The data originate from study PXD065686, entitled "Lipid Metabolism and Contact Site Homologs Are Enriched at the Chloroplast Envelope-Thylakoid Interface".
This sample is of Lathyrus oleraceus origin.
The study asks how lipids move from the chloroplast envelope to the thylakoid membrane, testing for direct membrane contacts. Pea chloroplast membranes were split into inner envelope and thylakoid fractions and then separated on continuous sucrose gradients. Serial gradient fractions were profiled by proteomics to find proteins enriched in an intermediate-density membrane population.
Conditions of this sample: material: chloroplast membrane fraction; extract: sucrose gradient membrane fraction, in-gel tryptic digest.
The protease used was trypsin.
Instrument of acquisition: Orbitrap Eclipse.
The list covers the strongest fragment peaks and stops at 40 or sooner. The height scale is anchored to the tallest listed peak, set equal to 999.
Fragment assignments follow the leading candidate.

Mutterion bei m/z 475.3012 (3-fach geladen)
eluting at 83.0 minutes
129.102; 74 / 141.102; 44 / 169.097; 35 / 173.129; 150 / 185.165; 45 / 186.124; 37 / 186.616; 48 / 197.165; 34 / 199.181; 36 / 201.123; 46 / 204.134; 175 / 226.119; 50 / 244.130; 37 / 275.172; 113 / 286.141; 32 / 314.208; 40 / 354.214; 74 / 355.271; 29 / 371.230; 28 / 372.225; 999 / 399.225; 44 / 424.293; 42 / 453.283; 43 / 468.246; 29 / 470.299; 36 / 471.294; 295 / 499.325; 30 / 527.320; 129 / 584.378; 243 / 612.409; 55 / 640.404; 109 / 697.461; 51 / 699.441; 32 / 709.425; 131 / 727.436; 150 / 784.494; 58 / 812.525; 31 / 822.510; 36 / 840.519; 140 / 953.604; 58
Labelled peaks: [(372.225, "y4"), (471.294, "y5"), (584.378, "y6"), (204.134, "y2"), (173.129, "internal IS-CO"), (727.436, "b7"), (840.519, "b8"), (709.425, "b7-H2O"), (527.320, "b5"), (275.172, "y3"), (640.404, "b6"), (354.214, "y4-H2O"), (129.102, "y1-H2O"), (784.494, "y8"), (953.604, "b9"), (612.409, "a6"), (697.461, "y7"), (226.119, "internal PAG"), (186.616, "y4++"), (201.123, "internal IS"), (141.102, "internal PA-CO"), (399.225, "internal ILDG"), (314.208, "internal ISL"), (186.124, "y2-H2O"), (470.299, "b4"), (822.510, "b8-H2O"), (169.097, "internal PA"), (699.441, "a7"), (286.141, "internal LDG"), (812.525, "a8"), (499.325, "a5"), (355.271, "b3"), (371.230, "internal GISL")]
Putative IDs:
  KILDGISLLVPAGK, probability 99%
PTMs: none; Theoretical neutral mass: 1422.8810 Da; Matched intensity: 93%; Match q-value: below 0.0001; Protein match: ABC transporter B member 25 (KIW84_021583, A0A9D4Y885); Protein's organism: Pisum sativum; Residues whose order the peaks leave open: K1-L3, G13-K14